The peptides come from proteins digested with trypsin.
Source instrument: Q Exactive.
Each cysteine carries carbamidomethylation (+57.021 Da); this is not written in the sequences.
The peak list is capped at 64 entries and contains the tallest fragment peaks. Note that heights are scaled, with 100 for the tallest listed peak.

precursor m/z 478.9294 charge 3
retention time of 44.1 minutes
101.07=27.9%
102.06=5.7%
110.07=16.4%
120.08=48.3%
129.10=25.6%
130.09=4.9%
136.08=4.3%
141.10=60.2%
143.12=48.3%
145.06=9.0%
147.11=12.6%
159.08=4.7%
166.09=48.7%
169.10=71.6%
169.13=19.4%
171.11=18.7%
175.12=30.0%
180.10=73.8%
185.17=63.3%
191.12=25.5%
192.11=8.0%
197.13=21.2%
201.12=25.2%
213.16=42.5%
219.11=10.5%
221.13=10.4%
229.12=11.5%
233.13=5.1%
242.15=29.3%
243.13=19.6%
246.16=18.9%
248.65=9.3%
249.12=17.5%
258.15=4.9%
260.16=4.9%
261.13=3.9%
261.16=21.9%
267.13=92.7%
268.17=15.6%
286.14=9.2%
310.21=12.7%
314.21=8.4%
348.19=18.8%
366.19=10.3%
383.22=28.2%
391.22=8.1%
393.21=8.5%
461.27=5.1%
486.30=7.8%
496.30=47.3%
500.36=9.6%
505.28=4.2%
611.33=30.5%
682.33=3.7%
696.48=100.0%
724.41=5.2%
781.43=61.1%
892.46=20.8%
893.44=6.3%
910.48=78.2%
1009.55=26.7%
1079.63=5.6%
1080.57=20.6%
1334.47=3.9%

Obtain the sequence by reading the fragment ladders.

The precursor m/z of 478.9294 at charge 3+ translates to a neutral mass of 1433.766 Da.

y series from the C-terminal end, starting value H2O + H+ (19.018):
y1 175.12: +156.10 = R
y2 246.16: +71.04 = A
y3 383.22: +137.06 = H
y4 496.30: +113.08 = L/I
y5 611.33: +115.03 = D
y6 724.41: +113.08 = L/I
y7 781.43: +57.02 = G
y8 910.48: +129.05 = E
y9 1009.55: +99.07 = V
End of the y ladder to MH+: 425.22 = a gap, not read here

Reading the b ions from the N-terminus, with a proton (1.007) as the start:
b2 145.06: +144.05 = perhaps G + S (order unknown)
b3 258.15: +113.09 = L/I

Across the two ladders, b 258.15 to the complement of y 1009.55: 168.08 = perhaps A + P (order unknown)

Together the steps give <144.05>L<168.08>VEGLDLHAR, with each open stretch written as its mass. Each L may be isoleucine.

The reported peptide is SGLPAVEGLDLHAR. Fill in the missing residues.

Gap 144.05 -> SG (144.053)
Gap 168.08 -> PA (168.090)
Calculated mass 1433.763 Da; observed 1433.766 Da.

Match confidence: 99%
Peak labels: 102.06 immonium E; 110.07 immonium H; 145.06 b2; 175.12 y1; 192.11 y3(2+); 246.16 y2; 248.65 y4(2+); 258.15 b3; 268.17 int. GLP; 286.14 int. VEG; 366.19 y3-17; 383.22 y3; 391.22 y7(2+); 496.30 y4; 505.28 y9(2+); 611.33 y5; 724.41 y6; 781.43 y7; 892.46 y8-18; 893.44 y8-17; 910.48 y8; 1009.55 y9